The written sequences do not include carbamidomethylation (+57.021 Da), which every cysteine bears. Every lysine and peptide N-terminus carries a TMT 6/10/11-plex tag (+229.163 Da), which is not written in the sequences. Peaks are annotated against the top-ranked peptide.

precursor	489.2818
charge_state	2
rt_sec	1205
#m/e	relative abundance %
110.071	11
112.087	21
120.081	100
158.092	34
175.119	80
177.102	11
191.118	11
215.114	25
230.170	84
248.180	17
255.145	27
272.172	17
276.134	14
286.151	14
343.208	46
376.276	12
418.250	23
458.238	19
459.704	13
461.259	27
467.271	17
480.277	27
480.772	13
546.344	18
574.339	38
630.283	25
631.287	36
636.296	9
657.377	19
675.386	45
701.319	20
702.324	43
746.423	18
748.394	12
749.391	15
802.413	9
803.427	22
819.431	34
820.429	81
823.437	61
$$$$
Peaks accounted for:
- 230.170: cleaved tag
- 175.119: y1
- 675.386: b5
- 574.339: b4
- 158.092: y1-NH3
- 461.259: b3
- 480.277: precursor-H2O^2
- 215.114: y2-NH3
- 112.087: R-NH3 immonium
- 657.377: b5-H2O
- 546.344: a4
- 746.423: b6
- 286.151: y3-NH3
- 480.772: precursor-NH3^2
Proposed peptide: GSSLTAGR
Estimated probability: 99%
Other possibilities: none
Chemical formula: C37[13C]4H73N12[15N]O14
Intensity explained: 40%
Bond coverage: 5 of 7

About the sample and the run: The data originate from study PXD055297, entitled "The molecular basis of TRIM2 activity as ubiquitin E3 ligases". The study's record names Homo sapiens and Mus musculus. The proteins were cleaved with trypsin. Fragmentation was done with HCD.